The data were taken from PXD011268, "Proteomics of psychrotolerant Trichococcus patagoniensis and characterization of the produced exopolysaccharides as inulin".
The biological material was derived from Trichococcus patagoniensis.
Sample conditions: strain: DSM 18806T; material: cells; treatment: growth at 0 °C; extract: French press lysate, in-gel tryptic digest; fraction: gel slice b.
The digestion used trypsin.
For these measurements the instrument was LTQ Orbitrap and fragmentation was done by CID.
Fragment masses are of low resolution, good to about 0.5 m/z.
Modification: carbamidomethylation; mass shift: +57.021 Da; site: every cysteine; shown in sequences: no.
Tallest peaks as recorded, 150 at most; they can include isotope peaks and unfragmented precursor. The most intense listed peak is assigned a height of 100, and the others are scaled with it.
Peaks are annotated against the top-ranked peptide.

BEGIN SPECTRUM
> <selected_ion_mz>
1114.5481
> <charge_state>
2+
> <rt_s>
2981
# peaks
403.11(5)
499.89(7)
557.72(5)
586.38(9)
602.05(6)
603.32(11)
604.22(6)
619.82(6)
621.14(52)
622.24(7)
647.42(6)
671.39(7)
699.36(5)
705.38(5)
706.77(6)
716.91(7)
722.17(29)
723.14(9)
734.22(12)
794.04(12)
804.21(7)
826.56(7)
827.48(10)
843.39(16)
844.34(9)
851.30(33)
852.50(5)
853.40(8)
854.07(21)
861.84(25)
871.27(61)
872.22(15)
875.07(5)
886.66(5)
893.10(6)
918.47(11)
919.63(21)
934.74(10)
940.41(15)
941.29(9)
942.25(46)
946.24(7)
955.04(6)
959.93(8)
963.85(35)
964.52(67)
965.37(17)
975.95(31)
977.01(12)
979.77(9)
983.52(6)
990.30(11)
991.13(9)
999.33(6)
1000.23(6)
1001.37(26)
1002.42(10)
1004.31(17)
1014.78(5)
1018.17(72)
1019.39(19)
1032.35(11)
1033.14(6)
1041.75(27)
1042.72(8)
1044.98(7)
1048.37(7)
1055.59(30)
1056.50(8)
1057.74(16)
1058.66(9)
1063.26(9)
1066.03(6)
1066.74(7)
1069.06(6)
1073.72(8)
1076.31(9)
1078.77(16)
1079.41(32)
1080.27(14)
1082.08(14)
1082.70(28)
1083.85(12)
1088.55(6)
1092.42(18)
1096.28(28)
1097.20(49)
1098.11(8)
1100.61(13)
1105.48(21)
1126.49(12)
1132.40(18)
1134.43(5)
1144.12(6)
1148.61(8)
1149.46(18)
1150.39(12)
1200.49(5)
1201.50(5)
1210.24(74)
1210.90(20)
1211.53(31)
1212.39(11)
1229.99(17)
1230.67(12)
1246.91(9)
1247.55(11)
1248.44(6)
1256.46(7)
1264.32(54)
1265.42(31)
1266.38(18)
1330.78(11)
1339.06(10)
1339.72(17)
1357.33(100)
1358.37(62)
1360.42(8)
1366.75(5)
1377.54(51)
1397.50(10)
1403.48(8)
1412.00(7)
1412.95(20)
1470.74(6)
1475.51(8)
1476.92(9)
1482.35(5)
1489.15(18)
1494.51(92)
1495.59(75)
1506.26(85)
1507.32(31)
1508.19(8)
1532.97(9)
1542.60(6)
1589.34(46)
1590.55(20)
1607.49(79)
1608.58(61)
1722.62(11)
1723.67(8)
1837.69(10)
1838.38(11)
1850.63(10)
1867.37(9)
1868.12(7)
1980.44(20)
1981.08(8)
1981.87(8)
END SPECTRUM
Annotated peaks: 621.14: y5+ or b5+ | 722.17: y6+ | 723.14: y6+ isotope | 734.22: b6+ | 851.30: y7+ | 854.07: b7-NH3+ | 861.84: y14++ | 871.27: b7+ | 872.22: b7+ isotope | 946.24: y8-H2O+ | 964.52: y8+ | 965.37: y8+ isotope | 975.95: y16++ | 990.30: a8+ | 1000.23: b8-H2O+ | 1001.37: b8-NH3+ | 1002.42: b8-NH3+ isotope | 1018.17: b8+ | 1079.41: y9+ | 1080.27: y9+ isotope | 1105.48: p-H2O++ | 1149.46: b9+ | 1150.39: b9+ isotope | 1210.24: y10+ | 1264.32: b10+ | 1265.42: b10+ isotope | 1357.33: y11+ | 1358.37: y11+ isotope | 1360.42: b11-NH3+ | 1377.54: b11+ | 1494.51: y12+ | 1495.59: y12+ isotope | 1506.26: b12+ | 1507.32: b12+ isotope | 1607.49: y13+ or b13+ | 1722.62: y14+ | 1723.67: y14+ isotope | 1837.69: y15+ | 1850.63: b15-NH3+
Best match: NYLDDLHFMDIETPYLTK
How sure: 90%
Monoisotopic mass: 2227.0507 Da; Error: +13.9 ppm; Bond coverage: 10 of 17; Source protein: Aspartate--tRNA ligase (aspS, A0A2T5IKC0); Observed mass: 2227.082 Da; Stretches of unproven order: N1-Y2, D5-L6, T13-K18